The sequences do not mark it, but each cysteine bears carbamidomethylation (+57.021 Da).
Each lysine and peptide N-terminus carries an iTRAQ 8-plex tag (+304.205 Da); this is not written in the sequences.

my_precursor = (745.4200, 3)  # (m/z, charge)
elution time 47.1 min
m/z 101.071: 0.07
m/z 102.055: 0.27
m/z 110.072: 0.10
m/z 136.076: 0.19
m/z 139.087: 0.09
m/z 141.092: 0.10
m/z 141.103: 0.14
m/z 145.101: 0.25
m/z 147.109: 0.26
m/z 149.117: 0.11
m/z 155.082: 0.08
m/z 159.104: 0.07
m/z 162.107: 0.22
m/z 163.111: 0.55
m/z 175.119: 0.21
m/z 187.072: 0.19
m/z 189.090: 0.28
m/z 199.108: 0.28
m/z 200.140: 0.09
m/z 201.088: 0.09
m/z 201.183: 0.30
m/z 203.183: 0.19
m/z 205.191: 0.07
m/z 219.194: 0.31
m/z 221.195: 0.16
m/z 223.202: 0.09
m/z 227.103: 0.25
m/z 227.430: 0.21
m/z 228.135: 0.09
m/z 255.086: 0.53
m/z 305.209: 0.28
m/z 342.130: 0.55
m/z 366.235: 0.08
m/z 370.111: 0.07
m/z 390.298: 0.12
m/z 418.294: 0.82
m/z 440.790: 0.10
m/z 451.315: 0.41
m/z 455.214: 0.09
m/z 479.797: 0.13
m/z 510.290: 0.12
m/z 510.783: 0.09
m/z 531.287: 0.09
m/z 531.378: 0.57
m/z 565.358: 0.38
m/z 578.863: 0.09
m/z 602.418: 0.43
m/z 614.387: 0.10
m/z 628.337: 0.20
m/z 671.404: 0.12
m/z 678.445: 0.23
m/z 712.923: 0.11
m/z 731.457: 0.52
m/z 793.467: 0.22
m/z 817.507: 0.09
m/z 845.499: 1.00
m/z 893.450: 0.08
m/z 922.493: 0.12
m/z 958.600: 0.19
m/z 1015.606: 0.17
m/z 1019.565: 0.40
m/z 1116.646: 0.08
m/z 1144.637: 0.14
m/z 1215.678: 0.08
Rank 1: ILAENLGEAPEDLNK - 99%
PTMs: only the fixed ones; Molecular formula: C84[13C]14H164N24[15N]2O32; Precursor error: -1.5 ppm; Bond coverage: 12 of 14; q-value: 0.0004
Peak identities:
102.055 → imm. E
187.072 → GE internal
199.108 → PE-CO internal
200.140 → NL-CO internal
201.088 → AE internal
227.103 → PE internal
228.135 → NL internal
305.209 → cleaved tag
342.130 → PED internal
390.298 → a1
418.294 → b1
451.315 → y1
455.214 → PEDL internal
510.290 → y6^2+
531.378 → b2
565.358 → y2
602.418 → b3
678.445 → y3
731.457 → b4
793.467 → y4
817.507 → a5
845.499 → b5
1015.606 → b7
1019.565 → y6
1116.646 → a8
1144.637 → b8
1215.678 → b9

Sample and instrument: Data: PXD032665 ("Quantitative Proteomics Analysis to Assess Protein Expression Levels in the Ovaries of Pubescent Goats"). Sample source (organism): Capra hircus. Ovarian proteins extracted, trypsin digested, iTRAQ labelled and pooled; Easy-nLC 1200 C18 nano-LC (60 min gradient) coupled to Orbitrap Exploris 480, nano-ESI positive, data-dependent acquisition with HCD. Experimental condition: strain: Anhui white goat; material: ovary; itraq mix: prepubertal and pubertal ovaries. Proteolysis was carried out with trypsin.